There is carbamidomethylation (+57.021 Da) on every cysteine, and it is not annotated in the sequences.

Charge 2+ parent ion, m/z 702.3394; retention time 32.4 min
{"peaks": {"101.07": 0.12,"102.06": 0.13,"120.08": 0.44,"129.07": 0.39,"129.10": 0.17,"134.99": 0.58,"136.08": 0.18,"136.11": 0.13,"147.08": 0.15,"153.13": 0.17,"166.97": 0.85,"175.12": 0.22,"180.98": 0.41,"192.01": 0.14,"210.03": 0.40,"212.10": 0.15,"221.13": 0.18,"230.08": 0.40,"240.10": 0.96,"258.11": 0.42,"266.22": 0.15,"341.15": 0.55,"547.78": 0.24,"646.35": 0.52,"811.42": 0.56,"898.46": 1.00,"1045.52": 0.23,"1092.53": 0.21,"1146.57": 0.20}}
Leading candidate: EQTFSGGTSQDIK(+6) 0.99
Mods: a heavy SILAC label on K13 | Elemental formula: C52[13C]6H92N16O24 | Mass error: -2.1 ppm | Explained intensity: 49% | Backbone bonds with an ion: 6 of 12 | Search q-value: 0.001 | From protein: Thyroid hormone receptor-associated protein 3 (Thrap3, Q569Z6) | Protein positions: 203-215 | Precursor neutral mass: 1402.664 Da | Residues the ladder does not order: E1-Q2, G6-D11
Fragment ions:
  101.07 imm. Q
  102.06 a1
  120.08 imm. F
  136.11 y1-NH3
  153.13 y1
  240.10 b2-H2O
  258.11 b2
  266.22 y2
  341.15 b3-H2O
  811.42 y8
  898.46 y9
  1045.52 y10
  1146.57 y11

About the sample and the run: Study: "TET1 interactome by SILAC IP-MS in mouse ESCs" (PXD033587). Sample source (organism): Mus musculus. Experimental condition: material: embryonic stem cells; silac mix: Tet1 FLAG IP (light) vs empty vector IP (heavy). enzyme=trypsin. Precursors were fragmented using HCD; instrument: LTQ Orbitrap Velos.